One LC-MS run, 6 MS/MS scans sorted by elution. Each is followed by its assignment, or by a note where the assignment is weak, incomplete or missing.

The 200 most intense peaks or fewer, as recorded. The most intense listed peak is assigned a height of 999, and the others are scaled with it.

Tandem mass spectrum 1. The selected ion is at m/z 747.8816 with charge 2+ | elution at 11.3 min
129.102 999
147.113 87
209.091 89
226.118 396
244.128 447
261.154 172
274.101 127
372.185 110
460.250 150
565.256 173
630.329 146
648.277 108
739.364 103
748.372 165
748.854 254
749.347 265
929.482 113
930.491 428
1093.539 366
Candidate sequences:
  SADKYTLQQAQNK (prob. 90%)
Matched intensity: 67%; Protein match: Class I hydrophobin B (rodB, E9QT94); Position in protein: 29-41; Cleavage: one end was not made by the enzyme; Residues the ladder does not order: S1-D3, T6-Q9, A10-Q11
Peak assignments:
129.102,y1-H2O
147.113,y1
244.128,y2-NH3
261.154,y2
274.101,b3
372.185,y3-NH3
460.250,y4
565.256,b5
739.364,p-NH3++
930.491,y8
1093.539,y9

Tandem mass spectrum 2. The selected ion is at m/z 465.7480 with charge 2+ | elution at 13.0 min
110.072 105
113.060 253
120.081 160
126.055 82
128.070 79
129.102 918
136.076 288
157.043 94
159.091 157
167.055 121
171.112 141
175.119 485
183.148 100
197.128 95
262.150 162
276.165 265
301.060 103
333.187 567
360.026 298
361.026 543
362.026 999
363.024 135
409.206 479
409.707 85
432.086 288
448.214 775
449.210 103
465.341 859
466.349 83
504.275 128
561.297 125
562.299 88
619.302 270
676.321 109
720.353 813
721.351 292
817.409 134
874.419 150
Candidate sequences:
  LPTDVETR (prob. 99%)
Matched intensity: 28%; Protein match: Cell wall protein, putative (AFUA_3G08110, Q4WX38); Position in protein: 19-26; Cleavage: one end was not made by the enzyme; Residues the ladder does not order: V5-E6
Peak assignments:
175.119,y1
183.148,a2
276.165,y2
409.206,y7++
409.707,y7++ 13C
504.275,y4
619.302,y5
720.353,y6
721.351,y6 13C
817.409,y7

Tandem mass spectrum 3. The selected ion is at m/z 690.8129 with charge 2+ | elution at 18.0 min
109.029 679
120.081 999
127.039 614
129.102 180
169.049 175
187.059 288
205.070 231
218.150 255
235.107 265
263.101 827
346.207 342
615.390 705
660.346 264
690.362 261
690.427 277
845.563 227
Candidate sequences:
  FDENSQGAWGAAK (prob. 90%)
Matched intensity: 48%; Protein match: Allergen Asp f 4 (AFUA_2G03830, O60024); Position in protein: 208-220; Cleavage: one end was not made by the enzyme; Residues the ladder does not order: F1-D2, E3-Q6, G7-W9, G10-A11, A12-K13
Peak assignments:
120.081,immonium F
129.102,y1-H2O
218.150,y2
235.107,a2
263.101,b2
346.207,y4
660.346,y7

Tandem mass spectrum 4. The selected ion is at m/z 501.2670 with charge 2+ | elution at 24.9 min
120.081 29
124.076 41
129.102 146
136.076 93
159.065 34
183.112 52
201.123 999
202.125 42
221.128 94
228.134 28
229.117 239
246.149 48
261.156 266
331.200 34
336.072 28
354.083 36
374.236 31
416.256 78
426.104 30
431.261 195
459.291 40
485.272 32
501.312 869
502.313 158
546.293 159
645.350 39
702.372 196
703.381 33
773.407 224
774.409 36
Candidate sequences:
  DLAGVDGIGGK (prob. 99%)
Matched intensity: 61%; Protein match: Allergen Asp f 4 (AFUA_2G03830, O60024); Position in protein: 296-306; Cleavage: one end was not made by the enzyme; Residues the ladder does not order: D1-L2, G9-K11
Peak assignments:
129.102,y1-H2O
201.123,a2
202.125,a2 13C
228.134,int AGV
229.117,b2
261.156,y3
374.236,y4
431.261,y5
546.293,y6
645.350,y7
702.372,y8
703.381,y8 13C
773.407,y9
774.409,y9 13C

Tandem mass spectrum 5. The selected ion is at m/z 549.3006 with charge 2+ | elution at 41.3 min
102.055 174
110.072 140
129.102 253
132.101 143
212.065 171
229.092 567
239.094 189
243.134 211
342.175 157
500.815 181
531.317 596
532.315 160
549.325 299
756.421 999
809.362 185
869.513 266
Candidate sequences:
  NNLPRLEEL (prob. 80%)
  other (prob. 20%)
Peak assignments:
102.055,immonium E
132.101,y1
212.065,b2-NH3
229.092,b2
243.134,y2-H2O
342.175,b3
756.421,y6
869.513,y7

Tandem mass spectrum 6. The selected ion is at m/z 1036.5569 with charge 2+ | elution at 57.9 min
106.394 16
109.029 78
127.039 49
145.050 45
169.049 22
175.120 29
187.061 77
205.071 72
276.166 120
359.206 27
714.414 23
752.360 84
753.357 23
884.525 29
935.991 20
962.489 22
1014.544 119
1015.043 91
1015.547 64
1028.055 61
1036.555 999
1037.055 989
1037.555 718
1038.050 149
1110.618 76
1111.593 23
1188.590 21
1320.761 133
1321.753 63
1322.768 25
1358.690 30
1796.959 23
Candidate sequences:
  TTRYTEPIPEGIPVLETR (prob. 90%)
Matched intensity: 84%; Protein match: Uncharacterized protein (AFUA_3G14665, Q4WYY2); Position in protein: 21-38; Cleavage: one end was not made by the enzyme; Residues the ladder does not order: T1-R3, Y4-E6, P7-I8, P9-E10, G11-I12, P13-E16
Peak assignments:
175.120,y1
276.166,y2
359.206,b3
714.414,y6
752.360,b6
753.357,b6 13C
884.525,y8
962.489,b8
1028.055,p-NH3++
1036.555,p++
1037.055,p++ 13C
1037.555,p++ 13C2
1038.050,p++ 13C3
1110.618,y10
1188.590,b10
1320.761,y12
1321.753,y12 13C
1322.768,y12 13C2
1358.690,b12
1796.959,b16

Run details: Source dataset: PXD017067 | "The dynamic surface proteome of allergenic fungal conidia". Digestion: trypsin. Measurements were performed with Q Exactive as the instrument.